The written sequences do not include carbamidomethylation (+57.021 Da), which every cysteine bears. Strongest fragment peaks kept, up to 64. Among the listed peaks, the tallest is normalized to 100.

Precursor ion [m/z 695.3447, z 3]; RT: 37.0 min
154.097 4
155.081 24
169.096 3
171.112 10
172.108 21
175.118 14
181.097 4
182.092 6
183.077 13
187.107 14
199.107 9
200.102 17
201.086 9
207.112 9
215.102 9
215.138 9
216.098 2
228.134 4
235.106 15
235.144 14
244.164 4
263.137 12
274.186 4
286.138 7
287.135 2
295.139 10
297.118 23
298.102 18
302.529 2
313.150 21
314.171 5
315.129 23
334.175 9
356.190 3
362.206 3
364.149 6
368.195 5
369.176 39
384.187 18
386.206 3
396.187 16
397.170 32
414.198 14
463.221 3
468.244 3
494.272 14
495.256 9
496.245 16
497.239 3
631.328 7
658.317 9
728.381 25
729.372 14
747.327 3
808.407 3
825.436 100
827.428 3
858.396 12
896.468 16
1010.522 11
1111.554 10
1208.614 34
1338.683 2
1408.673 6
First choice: QADVVYAEPTNAPPHGYVR (0.99)
Precursor mass error: -0.0 ppm; Cleavages seen: 13 of 18; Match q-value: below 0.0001; Precursor neutral mass: 2083.012 Da; Order not shown by the fragments: Q1-A2, V5-E8, G16-Y17
Marked peaks:
* 175.118 = y1 +R
* 274.186 = y2 +V
* 494.272 = y4 +GY
* 631.328 = y5 +H
* 728.381 = y6 +P
* 825.436 = y7 +P
* 896.468 = y8 +A
* 1010.522 = y9 +N
* 1111.554 = y10 +T
* 1208.614 = y11 +P
* 200.102 = b2 +QA
* 315.129 = b3 +D
* 414.198 = b4 +V
* 808.407 = y7-NH3
* 182.092 = b2-H2O
* 183.077 = b2-NH3
* 297.118 = b3-H2O
* 298.102 = b3-NH3
* 396.187 = b4-H2O
* 397.170 = b4-NH3
* 495.256 = b5-H2O
* 496.245 = b5-NH3
* 658.317 = b6-H2O
* 858.396 = b8-H2O
* 172.108 = a2
* 287.135 = a3
* 169.096 = int. AP
* 171.112 = int. PT-CO
* 181.097 = int. PT-H2O
* 187.107 = int. DV-CO
* 199.107 = int. PT
* 201.086 = int. AE
* 207.112 = int. YA-CO
* 215.102 = int. DV
* 216.098 = int. TN
* 235.106 = int. YA
* 235.144 = int. VY-CO
* 263.137 = int. VY
* 286.138 = int. ADV
* 295.139 = int. PTN-H2O
* 313.150 = int. PTN
* 314.171 = int. DVV
* 334.175 = int. VYA
* 362.206 = int. VVY
* 364.149 = int. YAE
* 384.187 = int. PTNA
* 463.221 = int. VYAE

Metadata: Species of origin: Microbacterium sp. Sample details: strain: HG3. Enzyme: trypsin. What were the spectra measured on? Q Exactive HF.